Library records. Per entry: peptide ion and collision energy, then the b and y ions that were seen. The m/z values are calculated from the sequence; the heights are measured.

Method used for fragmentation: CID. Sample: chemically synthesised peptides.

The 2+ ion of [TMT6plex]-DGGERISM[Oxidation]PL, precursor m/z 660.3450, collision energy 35
229.155 : 5762 y2, 345.197 : 9780 b1, 372.696 : 3152 b5++, 376.190 : 544 y3, 402.219 : 217 b2, 429.238 : 761 b6++,
431.229 : 544 y7++, 459.240 : 2827 b3, 459.739 : 435 y8++, 472.754 : 3262 b7++, 488.250 : 217 y9++, 546.271 : 10000 b8++,
576.306 : 435 y5, 588.283 : 5654 b4, 594.798 : 2935 b9++, 732.407 : 3479 y6, 744.384 : 1631 b5, 857.468 : 761 b6,
861.450 : 217 y7, 918.471 : 652 y8, 944.500 : 1740 b7, 975.493 : 9780 y9, 1091.535 : 3586 b8

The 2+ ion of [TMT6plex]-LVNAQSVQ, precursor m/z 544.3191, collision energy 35
246.145 : 488 y2, 333.177 : 488 y3, 442.323 : 488 b2, 461.235 : 488 y4, 532.273 : 122 y5, 556.366 : 244 b3,
627.403 : 488 b4, 646.315 : 244 y6, 755.461 : 1586 b5, 842.493 : 1342 b6, 941.562 : 10000 b7

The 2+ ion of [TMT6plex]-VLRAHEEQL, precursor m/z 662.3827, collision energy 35
260.160 : 159 y2, 329.239 : 952 b1, 403.764 : 2063 b5++, 442.323 : 476 b2, 468.285 : 3809 b6++, 532.806 : 10000 b7++,
596.835 : 7300 b8++, 598.424 : 1746 b3, 655.305 : 476 y5, 669.461 : 317 b4, 726.342 : 476 y6, 806.520 : 952 b5,
882.443 : 476 y7, 935.562 : 635 b6, 995.527 : 1746 y8, 1064.605 : 635 b7

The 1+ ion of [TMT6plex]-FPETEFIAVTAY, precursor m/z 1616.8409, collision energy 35
603.334 : 400 b3, 704.382 : 300 b4, 833.424 : 1500 b5, 980.493 : 2800 b6, 1093.577 : 4800 b7, 1164.614 : 7100 b8,
1240.610 : 200 y11, 1263.682 : 10000 b9, 1364.730 : 3601 b10, 1435.767 : 1500 b11

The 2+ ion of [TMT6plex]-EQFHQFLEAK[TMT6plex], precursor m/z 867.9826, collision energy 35
359.213 : 3000 b1, 376.276 : 4099 y1, 447.313 : 9302 y2, 450.232 : 400 b5++, 487.271 : 5000 b2, 551.316 : 400 y7++,
576.355 : 5498 y3, 580.309 : 300 b7++, 634.340 : 5698 b3, 644.830 : 300 b8++, 680.348 : 2100 b9++, 688.880 : 1000 y9++,
689.440 : 5698 y4, 771.399 : 7598 b4, 836.508 : 10000 y5, 899.457 : 6802 b5, 964.567 : 6099 y6, 1046.526 : 4399 b6,
1101.625 : 8398 y7, 1159.610 : 4800 b7, 1248.694 : 3799 y8, 1288.652 : 7798 b8, 1359.689 : 5000 b9, 1376.752 : 3000 y9

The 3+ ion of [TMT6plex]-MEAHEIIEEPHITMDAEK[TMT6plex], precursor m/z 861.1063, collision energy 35
346.195 : 100 y4++, 349.678 : 600 b4++, 361.211 : 300 b1, 376.276 : 1801 y1, 414.200 : 3101 b5++, 462.239 : 200 y6++,
470.742 : 2000 b6++, 490.253 : 1000 b2, 505.318 : 1100 y2, 527.284 : 900 b7++, 561.290 : 1200 b3, 576.355 : 4199 y3,
587.310 : 1200 y8++, 591.805 : 2000 b8++, 635.837 : 3899 y9++, 656.326 : 2700 b9++, 691.382 : 4099 y4, 698.349 : 1000 b4,
700.358 : 600 y10++, 704.853 : 1300 b10++, 764.879 : 900 y11++, 773.382 : 9102 b11++, 821.421 : 1600 y12++, 822.423 : 3799 y5,
827.392 : 2600 b5, 829.924 : 4299 b12++, 877.963 : 400 y13++, 880.448 : 1200 b13++, 923.471 : 10000 y6, 940.476 : 2100 b6,
942.485 : 400 y14++, 945.968 : 600 b14++, 1003.482 : 3799 b15++, 1011.014 : 300 y15++, 1036.555 : 3899 y7, 1039.000 : 800 b16++,
1046.533 : 600 y16++, 1053.560 : 1899 b7, 1103.521 : 1500 b17++, 1111.054 : 100 y17++, 1173.614 : 900 y8, 1182.603 : 2500 b8,
1270.666 : 2900 y9, 1311.645 : 6201 b9, 1399.709 : 300 y10, 1408.698 : 100 b10, 1528.751 : 300 y11

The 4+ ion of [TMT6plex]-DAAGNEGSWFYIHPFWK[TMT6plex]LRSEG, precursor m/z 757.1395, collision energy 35
345.197 : 600 b1, 416.234 : 300 b2, 448.215 : 200 y4, 459.782 : 200 y6++, 487.271 : 1300 b3, 495.944 : 500 y10+++,
533.638 : 700 y11+++, 544.293 : 800 b4, 552.822 : 300 y7++, 561.299 : 400 y5, 587.993 : 800 y12+++, 626.356 : 1000 y8++,
637.016 : 2000 y13+++, 658.336 : 1801 b5, 674.882 : 10000 y9++, 699.042 : 4299 y14+++, 728.053 : 2200 y15+++, 743.412 : 7002 y10++,
747.060 : 1500 y16+++, 787.378 : 1500 b6, 799.954 : 6201 y11++, 822.420 : 200 b17+++, 828.088 : 200 y18+++, 839.397 : 2100 b13++,
844.400 : 1700 b7, 847.096 : 500 y19+++, 860.114 : 200 b18+++, 870.775 : 200 y20+++, 881.486 : 9800 y12++, 894.454 : 200 y21+++,
912.148 : 100 b19+++, 918.557 : 300 y6, 931.432 : 3899 b8, 955.020 : 4500 y13++, 961.457 : 200 b15++, 1048.059 : 3601 y14++,
1054.497 : 200 b16++, 1091.575 : 900 y15++, 1104.636 : 200 y7, 1117.511 : 1300 b9, 1120.086 : 1000 y16++, 1184.607 : 500 y17++,
1264.580 : 500 b10, 1348.757 : 300 y9, 1427.643 : 200 b11, 1540.727 : 300 b12

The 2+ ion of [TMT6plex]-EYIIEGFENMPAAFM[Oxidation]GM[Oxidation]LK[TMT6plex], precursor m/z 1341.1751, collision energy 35
376.276 : 200 y1, 489.360 : 600 y2, 522.276 : 2100 b2, 635.360 : 3201 b3, 636.395 : 900 y3, 693.417 : 600 y4,
748.444 : 3201 b4, 840.452 : 300 y5, 877.487 : 5498 b5, 934.508 : 1600 b6, 987.521 : 800 y6, 1058.558 : 800 y7,
1080.541 : 300 y17++, 1081.577 : 2600 b7, 1129.595 : 200 y8, 1210.619 : 4700 b8, 1226.647 : 5298 y9, 1324.662 : 2200 b9,
1357.688 : 400 y10, 1455.703 : 10000 b10, 1471.731 : 1500 y11, 1552.755 : 300 b11, 1600.773 : 1000 y12, 1623.793 : 1200 b12,
1694.830 : 1300 b13, 1747.842 : 500 y13, 1804.863 : 1801 y14, 1841.898 : 800 b14, 1933.906 : 600 y15, 1988.934 : 400 b15

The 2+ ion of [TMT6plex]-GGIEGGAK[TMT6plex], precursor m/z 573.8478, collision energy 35
287.192 : 1500 b1, 344.213 : 2100 b2, 376.276 : 6099 y1, 402.245 : 300 y6++, 430.756 : 400 y7++, 447.313 : 2100 y2,
457.297 : 4800 b3, 504.334 : 1200 y3, 561.356 : 10000 y4, 586.340 : 6802 b4, 643.361 : 1100 b5, 690.398 : 5801 y5,
700.383 : 1700 b6, 771.420 : 2900 b7, 803.482 : 1400 y6, 860.504 : 2000 y7

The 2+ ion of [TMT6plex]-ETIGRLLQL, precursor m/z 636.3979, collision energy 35
359.213 : 1750 b1, 393.737 : 2250 b5++, 450.279 : 1000 b6++, 460.260 : 1000 b2, 506.821 : 2250 b7++, 570.851 : 10000 b8++,
573.345 : 1500 b3, 630.366 : 250 b4, 699.451 : 1250 y6, 786.467 : 250 b5, 812.535 : 1000 y7, 913.583 : 3000 y8,
1012.635 : 750 b7